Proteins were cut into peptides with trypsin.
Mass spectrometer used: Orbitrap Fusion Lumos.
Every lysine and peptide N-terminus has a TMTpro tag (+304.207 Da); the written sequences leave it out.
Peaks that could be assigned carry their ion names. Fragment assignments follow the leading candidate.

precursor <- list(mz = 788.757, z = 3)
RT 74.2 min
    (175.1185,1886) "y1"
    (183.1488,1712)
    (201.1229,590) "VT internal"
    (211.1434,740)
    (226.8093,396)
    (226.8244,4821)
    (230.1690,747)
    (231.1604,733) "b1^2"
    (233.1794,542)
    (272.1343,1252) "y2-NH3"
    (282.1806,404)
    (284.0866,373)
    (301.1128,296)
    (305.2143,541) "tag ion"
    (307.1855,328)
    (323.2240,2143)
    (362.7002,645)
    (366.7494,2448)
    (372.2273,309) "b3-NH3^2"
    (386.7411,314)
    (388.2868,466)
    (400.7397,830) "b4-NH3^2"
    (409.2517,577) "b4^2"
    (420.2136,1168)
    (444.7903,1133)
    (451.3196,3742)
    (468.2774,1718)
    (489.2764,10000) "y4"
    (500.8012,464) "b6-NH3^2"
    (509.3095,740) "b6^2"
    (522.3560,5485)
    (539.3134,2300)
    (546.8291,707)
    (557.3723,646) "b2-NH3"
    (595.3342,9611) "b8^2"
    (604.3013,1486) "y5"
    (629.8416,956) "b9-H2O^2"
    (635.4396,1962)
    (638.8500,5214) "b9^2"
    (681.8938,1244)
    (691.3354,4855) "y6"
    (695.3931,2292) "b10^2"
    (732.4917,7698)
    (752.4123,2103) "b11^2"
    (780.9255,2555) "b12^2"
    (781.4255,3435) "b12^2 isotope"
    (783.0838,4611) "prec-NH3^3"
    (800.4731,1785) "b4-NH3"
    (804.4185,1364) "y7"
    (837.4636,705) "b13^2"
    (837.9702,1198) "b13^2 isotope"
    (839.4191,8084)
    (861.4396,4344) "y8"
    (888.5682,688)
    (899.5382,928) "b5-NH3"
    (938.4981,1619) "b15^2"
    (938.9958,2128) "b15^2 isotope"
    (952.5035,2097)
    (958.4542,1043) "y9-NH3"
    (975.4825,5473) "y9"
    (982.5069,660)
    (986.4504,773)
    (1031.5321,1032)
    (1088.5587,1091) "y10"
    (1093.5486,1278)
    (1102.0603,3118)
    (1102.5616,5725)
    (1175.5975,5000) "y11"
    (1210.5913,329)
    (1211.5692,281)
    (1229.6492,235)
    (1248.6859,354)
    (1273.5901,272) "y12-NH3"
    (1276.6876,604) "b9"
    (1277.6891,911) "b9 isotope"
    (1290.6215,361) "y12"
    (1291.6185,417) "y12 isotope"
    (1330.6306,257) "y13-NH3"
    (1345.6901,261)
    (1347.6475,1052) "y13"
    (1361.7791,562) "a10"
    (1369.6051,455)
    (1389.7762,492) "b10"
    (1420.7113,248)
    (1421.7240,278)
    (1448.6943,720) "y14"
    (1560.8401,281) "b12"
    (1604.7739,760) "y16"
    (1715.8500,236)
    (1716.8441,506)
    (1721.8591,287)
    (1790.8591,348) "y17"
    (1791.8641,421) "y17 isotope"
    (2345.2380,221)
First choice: RIWGVTGDSLNGLSDSLNR
Confidence: 99%
Calculated mass: 2363.2518 Da; Backbone bonds with an ion: 16 of 18; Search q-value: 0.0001; Observed mass: 2363.249 Da; Order not shown by the fragments: S16-N18